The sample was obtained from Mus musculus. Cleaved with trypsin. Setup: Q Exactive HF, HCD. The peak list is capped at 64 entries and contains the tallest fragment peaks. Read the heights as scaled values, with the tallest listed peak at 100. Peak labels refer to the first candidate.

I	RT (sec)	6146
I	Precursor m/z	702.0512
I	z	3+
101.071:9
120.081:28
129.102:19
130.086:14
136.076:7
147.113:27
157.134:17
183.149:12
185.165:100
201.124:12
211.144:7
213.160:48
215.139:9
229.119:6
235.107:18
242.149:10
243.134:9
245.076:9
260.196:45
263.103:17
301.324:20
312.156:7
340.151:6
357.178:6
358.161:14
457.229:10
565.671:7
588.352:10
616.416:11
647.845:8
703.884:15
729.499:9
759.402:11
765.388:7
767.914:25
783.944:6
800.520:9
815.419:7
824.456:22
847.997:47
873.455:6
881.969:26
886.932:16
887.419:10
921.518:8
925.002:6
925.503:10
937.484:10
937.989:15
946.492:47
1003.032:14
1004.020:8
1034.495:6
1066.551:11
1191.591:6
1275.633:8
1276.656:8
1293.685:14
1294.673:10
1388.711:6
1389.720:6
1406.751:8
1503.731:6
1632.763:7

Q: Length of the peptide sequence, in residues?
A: It contains 18 residues.

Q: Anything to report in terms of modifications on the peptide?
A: No, nothing to report.

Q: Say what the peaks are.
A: y1 +K at 147.113, y2 +L at 260.196, y9 at 1066.551, y11 +NL at 1293.685, y12 +L at 1406.751, y12^2+ at 703.884, y13^2+ +Q at 767.914, y14^2+ +I at 824.456, y15^2+ +D at 881.969, y16^2+ +E at 946.492, y17^2+ +L at 1003.032, b2 +VL at 213.160, b4 +ED at 457.229, b8 at 925.503, y1-H2O at 129.102, y1-NH3 at 130.086, y11-NH3 at 1276.656, y13-NH3^2+ at 759.402, y15-NH3^2+ at 873.455, y16-H2O^2+ at 937.484, a2 at 185.165, int DI-CO at 201.124, int LE-CO at 215.139, int DI at 229.119, int IQ at 242.149, int LE at 243.134, int ED at 245.076, int LED-H2O at 340.151, int DIQ at 357.178, int LED at 358.161, Q immonium at 101.071, F immonium at 120.081, y16-H2O^2+ iso1 at 937.989

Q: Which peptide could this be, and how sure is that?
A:
  VLEDIQLNLFTRASEDLK - probable, 90%

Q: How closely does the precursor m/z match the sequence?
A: +5.0 ppm, based on a calculated m/z of 702.0477.